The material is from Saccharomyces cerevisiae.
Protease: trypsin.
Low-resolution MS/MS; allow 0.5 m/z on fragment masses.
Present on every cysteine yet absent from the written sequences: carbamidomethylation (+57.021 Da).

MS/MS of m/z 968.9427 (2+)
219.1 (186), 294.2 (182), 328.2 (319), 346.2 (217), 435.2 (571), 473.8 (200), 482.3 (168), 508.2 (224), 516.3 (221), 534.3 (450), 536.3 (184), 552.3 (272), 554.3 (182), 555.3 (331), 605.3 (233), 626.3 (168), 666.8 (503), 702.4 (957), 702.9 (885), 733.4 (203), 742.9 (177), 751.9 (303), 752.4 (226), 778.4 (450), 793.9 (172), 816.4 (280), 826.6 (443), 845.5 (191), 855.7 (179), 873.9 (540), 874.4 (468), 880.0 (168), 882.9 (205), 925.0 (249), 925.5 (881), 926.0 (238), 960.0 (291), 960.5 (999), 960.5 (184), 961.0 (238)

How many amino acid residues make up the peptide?
It contains 18 residues.

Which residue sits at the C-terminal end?
Alanine, written A.

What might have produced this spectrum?
* TAIHEPEPEAEQAVEDTA | near certain, 99%

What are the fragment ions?
| m/z | ion |
|---|---|
| 435.2 | y4 |
| 516.3 | y5-H2O |
| 534.3 | y5 |
| 552.3 | b5 |
| 605.3 | y6 |
| 666.8 | b12^2+ |
| 702.4 | b13^2+ |
| 733.4 | y7 |
| 751.9 | b14^2+ |
| 778.4 | b7 |
| 816.4 | b15^2+ |
| 826.6 | y15^2+ |
| 845.5 | y8-NH3 |
| 873.9 | b16^2+ or y16-H2O^2+ |
| 882.9 | y16^2+ |
| 960.0 | precursor-H2O^2+ |

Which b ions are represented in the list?
b5, b7, b12, b13, b14 and b15.

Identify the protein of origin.
30 kDa heat shock protein (HSP30, P25619), residues 315 to 332.